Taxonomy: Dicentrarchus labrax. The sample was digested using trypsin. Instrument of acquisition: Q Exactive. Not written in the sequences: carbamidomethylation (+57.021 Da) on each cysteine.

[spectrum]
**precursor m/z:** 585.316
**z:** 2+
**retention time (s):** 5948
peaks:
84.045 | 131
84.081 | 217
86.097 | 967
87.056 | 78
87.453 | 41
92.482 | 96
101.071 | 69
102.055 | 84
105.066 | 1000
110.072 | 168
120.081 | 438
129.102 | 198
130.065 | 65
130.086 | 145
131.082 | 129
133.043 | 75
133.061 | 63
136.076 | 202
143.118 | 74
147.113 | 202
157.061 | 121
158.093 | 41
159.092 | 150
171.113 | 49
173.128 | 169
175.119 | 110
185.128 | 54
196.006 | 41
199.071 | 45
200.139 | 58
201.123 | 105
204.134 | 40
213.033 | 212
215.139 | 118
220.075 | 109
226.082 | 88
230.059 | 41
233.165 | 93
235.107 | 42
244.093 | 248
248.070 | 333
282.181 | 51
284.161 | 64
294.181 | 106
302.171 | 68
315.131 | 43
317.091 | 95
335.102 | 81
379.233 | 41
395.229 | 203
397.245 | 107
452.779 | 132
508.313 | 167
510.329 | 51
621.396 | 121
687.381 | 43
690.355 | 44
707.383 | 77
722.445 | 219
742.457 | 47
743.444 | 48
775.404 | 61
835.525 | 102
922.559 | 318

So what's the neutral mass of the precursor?
It comes to 1168.617 Da, via (m/z − 1.00728) × 2.

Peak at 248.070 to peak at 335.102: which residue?
Gap: 87.032 | Match: serine (S) | Residue mass: 87.032

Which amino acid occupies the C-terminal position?
Lysine [K].

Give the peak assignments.
147.113,y1 +K
294.181,y2 +F
395.229,y3 +T
508.313,y4 +L
621.396,y5 +L
722.445,y6 +T
835.525,y7 +L
922.559,y8 +S
248.070,b2 +SC
335.102,b3 +S
775.404,b7
129.102,y1-18
130.086,y1-17
452.779,y8-18^2
230.059,b2-18
317.091,b3-18
220.075,a2
173.128,int(SL-28)
201.123,int(SL)
215.139,int(LT)
284.161,int(SLT-18)
302.171,int(SLT)
84.081,Imm-K-17
86.097,Imm-L/I
120.081,Imm-F
133.043,Imm-C(cam)

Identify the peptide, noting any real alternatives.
{"SCSLTLLTFK": "99%"}

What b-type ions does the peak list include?
b2, b3 and b7.

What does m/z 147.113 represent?
The peak at m/z 147.113 comes from y1, that is, the last residue (K), charge 1+.

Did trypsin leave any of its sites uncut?
Zero missed sites.

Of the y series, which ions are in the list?
y1, y2, y3, y4, y5, y6, y7 and y8.